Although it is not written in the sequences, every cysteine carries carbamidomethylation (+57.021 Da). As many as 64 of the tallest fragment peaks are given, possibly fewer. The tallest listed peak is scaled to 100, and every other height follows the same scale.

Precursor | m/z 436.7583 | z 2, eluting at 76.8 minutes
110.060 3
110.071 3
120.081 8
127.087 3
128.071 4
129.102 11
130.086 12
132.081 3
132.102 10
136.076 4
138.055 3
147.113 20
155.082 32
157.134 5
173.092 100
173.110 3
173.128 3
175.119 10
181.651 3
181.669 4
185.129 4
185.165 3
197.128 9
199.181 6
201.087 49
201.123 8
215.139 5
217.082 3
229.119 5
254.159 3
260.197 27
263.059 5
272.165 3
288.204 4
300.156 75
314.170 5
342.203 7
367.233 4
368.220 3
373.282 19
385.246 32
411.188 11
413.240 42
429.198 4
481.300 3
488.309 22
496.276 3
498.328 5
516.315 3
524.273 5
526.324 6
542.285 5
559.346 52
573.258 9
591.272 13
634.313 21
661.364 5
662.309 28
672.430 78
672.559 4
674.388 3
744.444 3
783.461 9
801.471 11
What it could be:
1. AELADLIK (confidence 99%)
PTMs: none; Theoretical neutral mass: 871.5015 Da; Explained intensity: 65%; Cleavages seen: 7 of 7; From protein: UvrABC system protein B (uvrB, P9WFC7); Residues whose order the peaks leave open: none
Fragment annotation: 147.113 = y1 | 260.197 = y2 | 373.282 = y3 | 488.309 = y4 | 559.346 = y5 | 672.430 = y6 | 801.471 = y7 | 201.087 = b2 | 314.170 = b3 | 129.102 = y1-H2O | 130.086 = y1-NH3 | 783.461 = y7-H2O | 173.092 = a2 | 157.134 = internal-LA-CO | 185.129 = internal-LA | 201.123 = internal-DL-CO | 229.119 = internal-DL | 300.156 = internal-LAD | 342.203 = internal-DLI | 413.240 = internal-LADL | 429.198 = internal-ELAD

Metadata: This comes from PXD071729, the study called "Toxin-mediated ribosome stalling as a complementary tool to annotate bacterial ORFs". Sample: Mycobacterium tuberculosis H37Rv. Proteolysis was carried out with trypsin. Instrument = Orbitrap Eclipse.